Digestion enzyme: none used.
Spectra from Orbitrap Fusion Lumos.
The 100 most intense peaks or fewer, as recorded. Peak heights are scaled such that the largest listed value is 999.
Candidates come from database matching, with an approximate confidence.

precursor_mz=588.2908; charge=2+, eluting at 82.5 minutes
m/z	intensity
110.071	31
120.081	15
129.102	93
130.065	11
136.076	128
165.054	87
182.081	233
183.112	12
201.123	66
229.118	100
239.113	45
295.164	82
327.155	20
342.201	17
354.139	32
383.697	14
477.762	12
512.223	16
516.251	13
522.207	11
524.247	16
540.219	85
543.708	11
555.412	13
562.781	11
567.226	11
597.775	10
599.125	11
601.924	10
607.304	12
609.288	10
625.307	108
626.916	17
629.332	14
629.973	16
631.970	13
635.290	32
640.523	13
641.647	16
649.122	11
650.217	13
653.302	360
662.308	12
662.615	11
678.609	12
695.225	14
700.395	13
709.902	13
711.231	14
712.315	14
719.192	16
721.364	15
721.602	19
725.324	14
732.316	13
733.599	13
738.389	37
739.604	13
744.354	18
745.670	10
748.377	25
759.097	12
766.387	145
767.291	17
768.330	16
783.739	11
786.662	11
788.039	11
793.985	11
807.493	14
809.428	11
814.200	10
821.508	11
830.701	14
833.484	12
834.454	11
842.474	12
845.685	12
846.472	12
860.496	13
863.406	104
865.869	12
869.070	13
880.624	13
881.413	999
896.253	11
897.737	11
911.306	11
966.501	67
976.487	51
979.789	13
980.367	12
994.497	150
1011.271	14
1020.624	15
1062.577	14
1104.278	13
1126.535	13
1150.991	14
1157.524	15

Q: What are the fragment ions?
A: 110.07 immonium H; 136.08 immonium Y; 182.08 y1; 201.12 internal LD-CO; 229.12 internal LD; 239.11 b2; 295.16 y2; 327.16 b5²⁺; 342.20 internal LLD; 354.14 b3; 383.70 b6²⁺; 512.22 a4; 522.21 b4-H2O; 540.22 b4; 625.31 a5; 635.29 b5-H2O; 653.30 b5; 738.39 a6; 748.38 b6-H2O; 766.39 b6; 863.41 b7-H2O; 881.41 b7; 966.50 a8; 976.49 b8-H2O; 994.50 b8

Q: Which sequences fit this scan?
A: HTDWLLDLY (99%)

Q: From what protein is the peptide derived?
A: SMC5-SMC6 complex localization factor protein 1 (SLF1, Q9BQI6), residues 1003 to 1011.

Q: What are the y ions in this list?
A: y1 and y2.

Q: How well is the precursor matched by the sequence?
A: We calculate m/z 588.2902, so the error is +1.0 ppm.

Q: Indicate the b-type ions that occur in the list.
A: b2, b3, b4, b5, b6, b7 and b8.